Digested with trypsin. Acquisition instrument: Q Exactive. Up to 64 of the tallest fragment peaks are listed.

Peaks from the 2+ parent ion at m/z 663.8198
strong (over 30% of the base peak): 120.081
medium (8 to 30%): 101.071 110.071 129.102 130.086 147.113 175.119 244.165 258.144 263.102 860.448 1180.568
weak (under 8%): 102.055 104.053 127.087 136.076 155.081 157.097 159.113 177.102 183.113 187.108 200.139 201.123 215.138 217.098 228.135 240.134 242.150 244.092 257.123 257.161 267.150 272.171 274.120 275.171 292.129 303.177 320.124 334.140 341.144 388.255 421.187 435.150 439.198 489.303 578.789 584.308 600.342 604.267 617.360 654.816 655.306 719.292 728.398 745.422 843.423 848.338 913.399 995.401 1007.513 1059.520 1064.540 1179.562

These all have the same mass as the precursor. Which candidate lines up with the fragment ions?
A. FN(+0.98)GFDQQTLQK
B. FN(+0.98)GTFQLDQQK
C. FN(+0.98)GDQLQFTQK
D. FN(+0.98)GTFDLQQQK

FN(+0.98)GFDQQTLQK, labeled A. The counts of b and y ions that match are 12 for A, 7 for B, 8 for C and 7 for D.

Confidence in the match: confident
Identified fragments: 120.081 immonium F; 129.102 y1-18; 147.113 y1; 860.448 y7; 263.102 b2; 101.071 immonium Q; 130.086 y1-17; 1180.568 y10 isotope; 258.144 y2-17; 1179.562 y10; 489.303 y4; 275.171 y2; 320.124 b3; 388.255 y3; 745.422 y6; 257.161 y2-18; 1064.540 y9; 728.398 y6-17; 617.360 y5; 1007.513 y8; 242.150 int. LQ; 435.150 int. N(+0.98)GFD; 843.423 y7-17; 655.306 prec-17(2+); 292.129 a3; 654.816 prec-18(2+); 215.138 int. TL; 244.092 int. DQ; 257.123 int. QQ